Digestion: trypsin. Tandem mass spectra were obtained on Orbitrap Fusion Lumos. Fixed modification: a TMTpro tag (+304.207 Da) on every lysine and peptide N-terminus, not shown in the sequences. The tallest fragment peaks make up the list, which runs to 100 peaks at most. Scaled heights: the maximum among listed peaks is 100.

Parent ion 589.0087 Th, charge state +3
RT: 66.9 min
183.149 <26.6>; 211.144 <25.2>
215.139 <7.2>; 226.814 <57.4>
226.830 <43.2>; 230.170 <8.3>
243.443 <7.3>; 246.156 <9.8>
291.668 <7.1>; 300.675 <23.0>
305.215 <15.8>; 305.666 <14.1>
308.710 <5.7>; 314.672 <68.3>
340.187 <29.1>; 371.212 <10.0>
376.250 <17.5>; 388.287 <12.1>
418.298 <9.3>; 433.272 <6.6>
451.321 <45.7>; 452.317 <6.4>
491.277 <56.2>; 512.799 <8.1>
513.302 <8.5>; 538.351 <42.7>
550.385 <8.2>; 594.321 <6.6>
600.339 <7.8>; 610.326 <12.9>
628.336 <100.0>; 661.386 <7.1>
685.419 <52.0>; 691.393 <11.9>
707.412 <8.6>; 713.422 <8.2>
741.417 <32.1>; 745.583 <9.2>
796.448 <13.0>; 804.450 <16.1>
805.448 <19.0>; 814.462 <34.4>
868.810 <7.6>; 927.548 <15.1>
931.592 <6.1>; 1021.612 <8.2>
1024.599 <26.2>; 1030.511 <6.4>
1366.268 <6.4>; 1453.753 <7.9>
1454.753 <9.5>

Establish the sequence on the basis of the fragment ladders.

The precursor at m/z 589.0087 with charge 3+ has a neutral mass of 1764.004 Da.

The y ions, taken from the C-terminus, build up from water plus a proton (19.018):
y1 451.321: +432.303 = K(+304.21)
y2 538.351: +87.030 = S
y3 685.419: +147.068 = F
y4 814.462: +129.043 = E
y5 927.548: +113.086 = L/I
y6 1024.599: +97.051 = P
Subtracting the last y ion from MH+: 740.41 = an unresolved gap

b ladder from the N-terminus, baseline proton = 1.007:
b1 376.250: +375.243 = A with the terminal +304.21
b2 491.277: +115.027 = a gap consistent with D
b3 628.336: +137.059 = H
b4 741.417: +113.081 = L/I

The steps fix A(115.027 Da)HLPLEFSK, where a mass stands for residues that they leave open. Read L as L or I.

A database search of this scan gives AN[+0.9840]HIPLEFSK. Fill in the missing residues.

Gap 115.027 -> N[+0.9840] (115.027)
Whole peptide: calculated 1764.007 Da, measured 1764.004.

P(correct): 99%
Marked peaks: 183.149 = IP-CO internal; 211.144 = IP internal; 305.215 = cleaved tag; 305.666 = b3-H2O++; 314.672 = b3++; 340.187 = PLE internal; 371.212 = b4++; 376.250 = b1; 451.321 = y1; 491.277 = b2; 512.799 = y6++; 513.302 = y6++ M+1; 538.351 = y2; 600.339 = a3; 610.326 = b3-H2O; 628.336 = b3; 685.419 = y3; 713.422 = a4; 741.417 = b4; 796.448 = y4-H2O; 814.462 = y4; 927.548 = y5; 1024.599 = y6